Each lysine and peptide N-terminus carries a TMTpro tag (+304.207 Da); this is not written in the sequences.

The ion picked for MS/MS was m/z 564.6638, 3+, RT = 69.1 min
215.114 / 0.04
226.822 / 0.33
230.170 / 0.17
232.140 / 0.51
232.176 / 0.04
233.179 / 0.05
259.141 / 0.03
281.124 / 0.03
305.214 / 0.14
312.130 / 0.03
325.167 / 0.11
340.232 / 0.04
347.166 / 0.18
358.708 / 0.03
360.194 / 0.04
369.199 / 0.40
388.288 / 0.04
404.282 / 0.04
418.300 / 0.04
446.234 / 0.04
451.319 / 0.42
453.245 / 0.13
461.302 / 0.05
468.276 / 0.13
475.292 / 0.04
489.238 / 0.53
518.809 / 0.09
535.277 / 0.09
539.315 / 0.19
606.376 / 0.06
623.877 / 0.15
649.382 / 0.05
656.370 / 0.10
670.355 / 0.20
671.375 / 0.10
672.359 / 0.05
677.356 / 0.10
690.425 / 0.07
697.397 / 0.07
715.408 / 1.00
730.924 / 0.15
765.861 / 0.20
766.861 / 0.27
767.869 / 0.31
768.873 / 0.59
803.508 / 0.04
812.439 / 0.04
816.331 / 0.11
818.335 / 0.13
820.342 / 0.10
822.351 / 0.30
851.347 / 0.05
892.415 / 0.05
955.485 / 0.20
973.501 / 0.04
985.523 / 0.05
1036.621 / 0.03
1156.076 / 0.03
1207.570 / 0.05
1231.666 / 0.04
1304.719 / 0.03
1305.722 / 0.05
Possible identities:
* RFVLESPLVN(+0.98)GR [confident]
PTMs: deamidation on N10
Formula: C70[13C]7H127N19[15N]2O21
Monoisotopic mass: 1690.9691 Da
Mass error: +0.3 ppm
Share of listed intensity explained: 18%
Precursor neutral mass: 1690.970 Da
Ion assignments:
  232.14 y2+ +GR
  347.17 y3+ +N(+0.98)
  446.23 y4+ +V
  656.37 y6+ +PL
  985.52 y9+ +LES
  1231.67 y11+ +FV
  475.29 b5++
  518.81 b6++ +S
  623.88 b8++ +PL
  730.92 b10++ +VN(+0.98)
  215.11 y2-NH3+
  690.43 b3-NH3+
  803.51 b4-NH3+
  305.21 intact tag

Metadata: Peptides were produced with trypsin as the protease. Tandem mass spectra were obtained on Orbitrap Fusion Lumos.